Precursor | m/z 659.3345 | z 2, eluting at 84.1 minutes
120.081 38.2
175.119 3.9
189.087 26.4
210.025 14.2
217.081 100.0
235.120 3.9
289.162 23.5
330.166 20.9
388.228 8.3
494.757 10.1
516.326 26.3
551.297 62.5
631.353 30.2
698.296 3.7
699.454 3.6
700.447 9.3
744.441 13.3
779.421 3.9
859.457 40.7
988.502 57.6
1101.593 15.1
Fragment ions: y1 +R at 175.119, y3 +GG at 289.162, y4 +V at 388.228, y5 +K at 516.326, y6 +D at 631.353, y7 +I at 744.441, y8 +D at 859.457, y9 +E at 988.502, y9^2+ at 494.757, y10 +I at 1101.593, y10^2+ at 551.297, b2 +SE at 217.081, b3 +I at 330.166, a2 at 189.087
Suggested sequence: SEIEDIDKVGGR, 99%
Mods: none; Formula: C54H92N16O22; Error: -2.1 ppm; Share of listed intensity explained: 85%; Bonds covered: 9 of 11; From protein: DNA gyrase subunit A (gyrA, Q88M08); Position in protein: 246-257; Species: Pseudomonas putida; Measured neutral mass: 1316.654 Da; Order not fixed by the main ion series: S1-E2

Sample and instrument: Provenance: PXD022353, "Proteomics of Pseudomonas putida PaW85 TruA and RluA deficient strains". Sampled organism(s): Pseudomonas putida KT2440. Experimental condition: strain: PaW85 (KT2440 isogenic); material: whole cells; genotype: rluA deletion; medium: M9 glucose + casamino acids; time: mid-log phase. The proteins underwent trypsin digestion. Spectrometer: LTQ Orbitrap XL.